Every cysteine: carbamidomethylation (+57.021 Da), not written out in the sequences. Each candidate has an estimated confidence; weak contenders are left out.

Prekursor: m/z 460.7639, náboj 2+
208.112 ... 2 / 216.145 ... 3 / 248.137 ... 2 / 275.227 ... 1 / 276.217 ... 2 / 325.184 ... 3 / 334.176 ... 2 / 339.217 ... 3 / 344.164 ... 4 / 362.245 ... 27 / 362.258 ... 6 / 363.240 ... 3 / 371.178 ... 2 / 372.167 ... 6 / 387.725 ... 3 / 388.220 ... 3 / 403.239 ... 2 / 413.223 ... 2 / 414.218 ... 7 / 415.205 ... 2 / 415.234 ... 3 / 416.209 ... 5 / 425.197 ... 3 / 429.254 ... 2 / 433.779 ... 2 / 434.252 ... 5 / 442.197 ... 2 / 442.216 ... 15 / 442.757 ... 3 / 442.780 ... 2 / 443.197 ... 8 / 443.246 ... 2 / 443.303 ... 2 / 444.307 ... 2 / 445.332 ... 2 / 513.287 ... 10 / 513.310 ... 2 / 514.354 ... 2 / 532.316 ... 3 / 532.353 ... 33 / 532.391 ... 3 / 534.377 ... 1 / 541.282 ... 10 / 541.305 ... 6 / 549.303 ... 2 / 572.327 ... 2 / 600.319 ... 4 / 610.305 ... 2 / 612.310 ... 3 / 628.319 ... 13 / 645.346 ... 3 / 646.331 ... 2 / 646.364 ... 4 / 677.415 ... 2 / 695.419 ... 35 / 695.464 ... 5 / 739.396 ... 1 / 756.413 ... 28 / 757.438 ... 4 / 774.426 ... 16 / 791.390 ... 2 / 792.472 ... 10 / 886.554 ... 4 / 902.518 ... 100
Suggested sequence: QPYAVSKK
Probability correct: 0.99
PTMs: none | Molecular formula: C42H69N11O12 | Calculated mass: 919.5127 Da | Intensity explained: 46% | Bonds covered: 6 of 7 | Measured neutral mass: 919.513 Da | Order taken from the database: A4-V5
Ions assigned: y6 at 695.419 | y5 at 532.353 | b7-H2O at 756.413 | y3 at 362.245 | b7 at 774.426 | b4-H2O at 442.216 | b6-H2O at 628.319 | b5-H2O at 541.282 | y7 at 792.472 | b4-NH3 at 443.197 | PYAVSK internal at 646.364 | b2-H2O at 208.112 | b3-H2O at 371.178 | y4-H2O at 443.303 | b6 at 646.331

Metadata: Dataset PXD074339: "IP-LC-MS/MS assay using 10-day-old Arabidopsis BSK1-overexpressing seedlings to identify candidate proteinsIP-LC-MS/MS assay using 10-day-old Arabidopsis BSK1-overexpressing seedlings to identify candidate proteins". The analysed material came from Arabidopsis thaliana. Sample conditions: material: seedlings; time: 10 days; extract: anti-GFP immunoprecipitation. The digest was prepared with trypsin. Precursors were fragmented using CID; instrument: timsTOF Pro.